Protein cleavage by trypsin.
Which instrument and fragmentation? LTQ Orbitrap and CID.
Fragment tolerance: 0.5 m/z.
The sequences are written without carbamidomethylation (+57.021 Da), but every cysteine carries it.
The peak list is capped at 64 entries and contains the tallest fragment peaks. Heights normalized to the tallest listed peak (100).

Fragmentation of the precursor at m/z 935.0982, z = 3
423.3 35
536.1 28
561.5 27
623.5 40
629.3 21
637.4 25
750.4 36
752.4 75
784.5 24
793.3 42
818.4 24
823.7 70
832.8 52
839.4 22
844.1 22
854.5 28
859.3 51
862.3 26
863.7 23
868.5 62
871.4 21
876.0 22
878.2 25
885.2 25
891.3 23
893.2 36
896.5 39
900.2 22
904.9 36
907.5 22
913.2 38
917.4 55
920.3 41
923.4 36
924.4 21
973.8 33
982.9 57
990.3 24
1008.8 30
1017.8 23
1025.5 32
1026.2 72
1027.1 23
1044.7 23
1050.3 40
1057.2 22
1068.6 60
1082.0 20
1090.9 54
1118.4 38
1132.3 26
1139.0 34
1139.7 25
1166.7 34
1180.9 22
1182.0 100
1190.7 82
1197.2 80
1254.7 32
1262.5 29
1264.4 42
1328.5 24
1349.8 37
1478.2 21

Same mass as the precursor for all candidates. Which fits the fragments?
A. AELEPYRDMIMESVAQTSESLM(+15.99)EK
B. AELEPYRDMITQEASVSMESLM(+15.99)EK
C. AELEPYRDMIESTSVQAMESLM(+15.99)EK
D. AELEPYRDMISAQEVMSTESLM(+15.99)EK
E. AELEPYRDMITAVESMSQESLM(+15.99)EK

A: AELEPYRDMIMESVAQTSESLM(+15.99)EK. b and y ions matched in the spectrum: 20 for A, 13 for B, 14 for C, 12 for D and 12 for E.

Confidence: 0.99
Annotation:
m/z 423.3: y3
m/z 623.5: y5
m/z 752.4: y6
m/z 784.5: y14-H2O 2+
m/z 793.3: y14 2+
m/z 832.8: b14 2+
m/z 839.4: y7
m/z 868.5: b15 2+
m/z 982.9: b17 2+
m/z 1017.8: b18-H2O 2+
m/z 1068.6: y9
m/z 1082.0: b19-H2O 2+
m/z 1090.9: b19 2+
m/z 1349.8: b11